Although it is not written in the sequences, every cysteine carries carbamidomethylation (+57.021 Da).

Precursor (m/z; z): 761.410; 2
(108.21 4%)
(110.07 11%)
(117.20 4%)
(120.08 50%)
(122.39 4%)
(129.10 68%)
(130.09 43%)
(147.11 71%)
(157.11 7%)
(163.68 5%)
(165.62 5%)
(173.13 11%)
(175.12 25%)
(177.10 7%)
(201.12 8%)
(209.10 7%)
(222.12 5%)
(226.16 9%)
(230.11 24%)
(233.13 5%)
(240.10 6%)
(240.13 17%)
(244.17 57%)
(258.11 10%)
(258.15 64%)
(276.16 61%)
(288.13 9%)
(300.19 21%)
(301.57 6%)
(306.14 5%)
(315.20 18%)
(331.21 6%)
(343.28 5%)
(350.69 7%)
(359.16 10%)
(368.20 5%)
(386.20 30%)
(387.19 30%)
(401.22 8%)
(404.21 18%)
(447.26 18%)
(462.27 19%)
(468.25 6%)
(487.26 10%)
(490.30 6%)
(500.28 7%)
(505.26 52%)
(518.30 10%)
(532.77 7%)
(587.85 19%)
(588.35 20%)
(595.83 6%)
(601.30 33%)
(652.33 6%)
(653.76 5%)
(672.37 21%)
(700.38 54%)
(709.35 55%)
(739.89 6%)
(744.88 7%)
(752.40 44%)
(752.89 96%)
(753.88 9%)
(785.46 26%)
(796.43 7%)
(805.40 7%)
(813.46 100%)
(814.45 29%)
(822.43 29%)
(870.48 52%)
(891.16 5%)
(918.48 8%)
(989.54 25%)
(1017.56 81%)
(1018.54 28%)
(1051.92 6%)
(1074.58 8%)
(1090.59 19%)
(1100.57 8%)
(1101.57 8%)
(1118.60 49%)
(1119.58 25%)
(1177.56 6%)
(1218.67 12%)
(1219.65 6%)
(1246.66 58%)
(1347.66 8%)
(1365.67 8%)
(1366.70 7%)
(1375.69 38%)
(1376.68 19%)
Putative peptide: RTTQNVLGFTQEK
ID confidence: good
Could also be: none
Chemical formula: C65H108N20O22 | Theoretical neutral mass: 1520.7947 Da | Intensity explained: 67% | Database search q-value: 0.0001 | Protein's organism: Helicobacter pylori | Neutral mass: 1520.805 Da
Assigned peaks: 120.08 is Imm-F; 129.10 is y1-H2O; 130.09 is y1-NH3; 147.11 is y1; 230.11 is int(TQ); 240.10 is int(QE-H2O); 258.11 is int(QE); 258.15 is y2-H2O; 276.16 is y2; 288.13 is int(GFT-H2O); 306.14 is int(GFT); 331.21 is a3; 350.69 is b6++; 359.16 is int(TQE); 386.20 is y3-H2O; 387.19 is y3-NH3; 404.21 is y3; 487.26 is b4; 505.26 is y4; 601.30 is b5; 652.33 is y5; 700.38 is b6; 709.35 is y6; 752.40 is parent-H2O++; 752.89 is parent-NH3++; 796.43 is b7-NH3; 805.40 is y7-NH3; 813.46 is b7; 822.43 is y7; 870.48 is b8; 1017.56 is b9; 1100.57 is b10-H2O; 1101.57 is b10-NH3; 1118.60 is b10; 1218.67 is a11; 1246.66 is b11; 1375.69 is b12

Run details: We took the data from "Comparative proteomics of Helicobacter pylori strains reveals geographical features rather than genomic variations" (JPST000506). Recorded for this sample: organism: Helicobacter pylori. Proteins were subjected to digestion with trypsin.